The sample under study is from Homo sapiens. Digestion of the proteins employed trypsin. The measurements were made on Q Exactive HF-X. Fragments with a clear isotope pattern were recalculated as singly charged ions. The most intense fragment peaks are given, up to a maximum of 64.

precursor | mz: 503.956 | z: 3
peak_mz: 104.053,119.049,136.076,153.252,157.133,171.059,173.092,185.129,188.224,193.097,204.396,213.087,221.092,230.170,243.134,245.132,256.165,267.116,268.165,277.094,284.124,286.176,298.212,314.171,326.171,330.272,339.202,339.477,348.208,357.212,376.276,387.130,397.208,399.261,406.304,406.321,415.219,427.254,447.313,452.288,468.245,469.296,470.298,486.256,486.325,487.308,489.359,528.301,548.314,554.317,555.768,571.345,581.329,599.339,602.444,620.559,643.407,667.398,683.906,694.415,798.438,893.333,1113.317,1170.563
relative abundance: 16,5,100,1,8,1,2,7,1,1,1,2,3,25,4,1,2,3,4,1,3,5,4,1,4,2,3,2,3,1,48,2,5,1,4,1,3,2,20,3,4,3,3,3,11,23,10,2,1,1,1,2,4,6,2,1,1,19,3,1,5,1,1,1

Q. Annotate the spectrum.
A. [(104.053, "M immonium"), (136.076, "Y immonium"), (157.133, "a2"), (173.092, "int. TA"), (185.129, "b2"), (193.097, "int. YG-CO"), (221.092, "int. YG"), (230.170, "intact tag"), (243.134, "int. LE"), (245.132, "int. LM"), (268.165, "int. TAL-H2O"), (286.176, "int. TAL"), (298.212, "b3"), (314.171, "int. ALE"), (376.276, "y1"), (399.261, "a4"), (415.219, "int. ALET"), (427.254, "b4"), (447.313, "y2"), (486.325, "y3-H2O"), (487.308, "y3-NH3"), (528.301, "b5"), (571.345, "a6"), (581.329, "b6-H2O"), (599.339, "b6"), (667.398, "y4"), (694.415, "b7-H2O"), (798.438, "y5")]

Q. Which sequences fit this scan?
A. LALETALMYGAK(+229.16) - 0.99

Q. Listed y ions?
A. y1, y2, y4 and y5.

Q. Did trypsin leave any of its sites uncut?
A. Missed cleavages: none.

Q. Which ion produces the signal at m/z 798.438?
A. The peak at m/z 798.438 belongs to y5, i.e. the last 5 residues (MYGAK), charge 1+.